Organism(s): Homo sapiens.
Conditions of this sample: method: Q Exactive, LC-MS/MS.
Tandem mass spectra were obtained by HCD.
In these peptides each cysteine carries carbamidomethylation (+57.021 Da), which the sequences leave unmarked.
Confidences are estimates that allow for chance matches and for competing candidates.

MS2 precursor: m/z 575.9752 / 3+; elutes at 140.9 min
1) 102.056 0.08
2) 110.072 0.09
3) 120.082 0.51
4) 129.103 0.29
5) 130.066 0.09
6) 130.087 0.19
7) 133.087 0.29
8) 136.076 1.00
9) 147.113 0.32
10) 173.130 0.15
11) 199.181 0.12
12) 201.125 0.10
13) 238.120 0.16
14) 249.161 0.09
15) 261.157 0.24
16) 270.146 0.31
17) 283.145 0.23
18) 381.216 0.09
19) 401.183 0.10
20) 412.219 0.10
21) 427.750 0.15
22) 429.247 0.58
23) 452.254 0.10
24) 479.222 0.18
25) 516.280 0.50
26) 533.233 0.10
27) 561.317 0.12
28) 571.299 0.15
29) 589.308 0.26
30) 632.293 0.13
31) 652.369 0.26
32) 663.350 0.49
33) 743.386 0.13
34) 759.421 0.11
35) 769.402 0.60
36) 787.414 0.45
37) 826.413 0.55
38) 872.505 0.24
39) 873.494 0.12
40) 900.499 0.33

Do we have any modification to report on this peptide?
No, nothing to report.

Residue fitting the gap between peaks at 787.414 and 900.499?
That is a gap of 113.085, so it matches leucine or isoleucine (L/I) (residue mass 113.084).

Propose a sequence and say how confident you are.
EVRGFPTIYFSPANK
Est. probability: 0.99
Alternative assignments: n/a

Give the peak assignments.
- 102.056: a1
- 120.082: immonium F
- 129.103: y1-18
- 130.087: y1-17
- 136.076: immonium Y
- 147.113: y1
- 201.125: a2
- 261.157: y2
- 412.219: y4-17
- 429.247: y4
- 516.280: y5
- 561.317: a5
- 571.299: b5-18
- 589.308: b5
- 663.350: y6
- 759.421: a7
- 769.402: b7-18
- 787.414: b7
- 826.413: y7
- 872.505: a8
- 900.499: b8

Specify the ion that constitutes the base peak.
m/z 136.076 is immonium Y: the immonium ion of tyrosine.

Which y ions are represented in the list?
y1, y2, y4, y5, y6 and y7.

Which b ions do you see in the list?
b5, b7 and b8.

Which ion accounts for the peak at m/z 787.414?
Ion: b7. m/z: 787.414. Corresponds to the first 7 residues (EVRGFPT), charge 1+.